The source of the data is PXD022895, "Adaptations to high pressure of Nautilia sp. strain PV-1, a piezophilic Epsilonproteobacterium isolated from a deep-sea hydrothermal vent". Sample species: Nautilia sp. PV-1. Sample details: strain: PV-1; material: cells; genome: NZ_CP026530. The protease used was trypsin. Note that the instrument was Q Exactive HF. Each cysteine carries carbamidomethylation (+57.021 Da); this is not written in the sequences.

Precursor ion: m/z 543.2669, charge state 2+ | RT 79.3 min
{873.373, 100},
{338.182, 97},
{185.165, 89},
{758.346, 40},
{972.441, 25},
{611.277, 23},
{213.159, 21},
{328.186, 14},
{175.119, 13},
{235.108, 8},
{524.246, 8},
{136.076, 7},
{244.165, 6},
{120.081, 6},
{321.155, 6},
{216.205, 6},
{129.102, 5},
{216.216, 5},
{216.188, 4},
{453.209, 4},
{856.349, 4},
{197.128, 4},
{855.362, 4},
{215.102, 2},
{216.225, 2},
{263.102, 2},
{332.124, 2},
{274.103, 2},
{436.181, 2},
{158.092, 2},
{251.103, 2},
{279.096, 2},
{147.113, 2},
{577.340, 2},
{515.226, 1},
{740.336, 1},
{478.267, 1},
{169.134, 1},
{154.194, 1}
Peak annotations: 175.119 -> y1 +R | 338.182 -> y2 +Y | 453.209 -> y3 +D | 524.246 -> y4 +A | 611.277 -> y5 +S | 758.346 -> y6 +F | 873.373 -> y7 +D | 972.441 -> y8 +V | 213.159 -> b2 +IV | 328.186 -> b3 +D | 158.092 -> y1-NH3 | 321.155 -> y2-NH3 | 436.181 -> y3-NH3 | 740.336 -> y6-H2O | 855.362 -> y7-H2O | 856.349 -> y7-NH3 | 185.165 -> a2 | 215.102 -> int. VD | 235.108 -> int. FS | 251.103 -> int. DY-CO | 263.102 -> int. DF | 274.103 -> int. SAD | 279.096 -> int. DY | 120.081 -> imm(F) | 136.076 -> imm(Y)
Likeliest peptide: IVDFSADYR
ID confidence: 0.99
Modifications: none
Calculated monoisotopic mass: 1084.5189 Da
Error: +0.3 ppm
Source protein: N-acetyl-gamma-glutamyl-phosphate reductase (argC, B9L824)
Precursor neutral mass: 1084.519 Da
Residues the ladder does not order: none